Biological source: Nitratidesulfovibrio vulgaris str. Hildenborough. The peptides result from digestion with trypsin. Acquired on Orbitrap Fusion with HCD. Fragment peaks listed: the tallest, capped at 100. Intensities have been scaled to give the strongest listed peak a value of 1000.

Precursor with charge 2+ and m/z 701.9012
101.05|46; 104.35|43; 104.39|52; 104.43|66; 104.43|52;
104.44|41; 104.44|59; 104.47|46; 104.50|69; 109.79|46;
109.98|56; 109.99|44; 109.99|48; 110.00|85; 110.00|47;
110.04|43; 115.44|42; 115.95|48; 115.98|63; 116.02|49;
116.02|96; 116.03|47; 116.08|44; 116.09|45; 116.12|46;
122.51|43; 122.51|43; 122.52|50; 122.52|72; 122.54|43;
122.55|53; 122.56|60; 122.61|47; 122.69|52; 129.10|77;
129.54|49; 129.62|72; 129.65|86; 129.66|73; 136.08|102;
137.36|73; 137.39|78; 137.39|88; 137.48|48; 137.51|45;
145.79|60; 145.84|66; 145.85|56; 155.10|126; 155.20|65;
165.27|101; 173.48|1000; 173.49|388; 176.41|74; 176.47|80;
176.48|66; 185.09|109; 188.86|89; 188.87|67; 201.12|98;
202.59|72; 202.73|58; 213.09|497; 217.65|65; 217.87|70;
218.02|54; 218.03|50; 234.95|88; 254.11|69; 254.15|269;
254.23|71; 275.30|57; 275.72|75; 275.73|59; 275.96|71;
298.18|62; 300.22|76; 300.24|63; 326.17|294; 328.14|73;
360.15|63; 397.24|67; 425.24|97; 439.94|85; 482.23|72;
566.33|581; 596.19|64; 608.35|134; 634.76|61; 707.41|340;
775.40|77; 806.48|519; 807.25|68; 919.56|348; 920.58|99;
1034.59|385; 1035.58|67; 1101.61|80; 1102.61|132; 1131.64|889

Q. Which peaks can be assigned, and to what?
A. 608.35: y5+, 707.41: y6+, 806.48: y7+, 919.56: y8+, 1034.59: y9+, 1131.64: y10+, 566.33: y10++, 129.10: y1-H2O+, 254.15: b3-H2O+, 326.17: int(IPD), 425.24: int(PDIV), 136.08: imm. Y

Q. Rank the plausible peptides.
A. GTIPDIVVNALYK (confident, 99%)

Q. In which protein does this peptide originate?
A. DNA gyrase subunit A (gyrA, Q72G56), residues 324 to 336.

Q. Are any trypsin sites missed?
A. No.

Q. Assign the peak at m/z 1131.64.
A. The peak at m/z 1131.64 is y10+: the last 10 residues (PDIVVNALYK), charge 1+.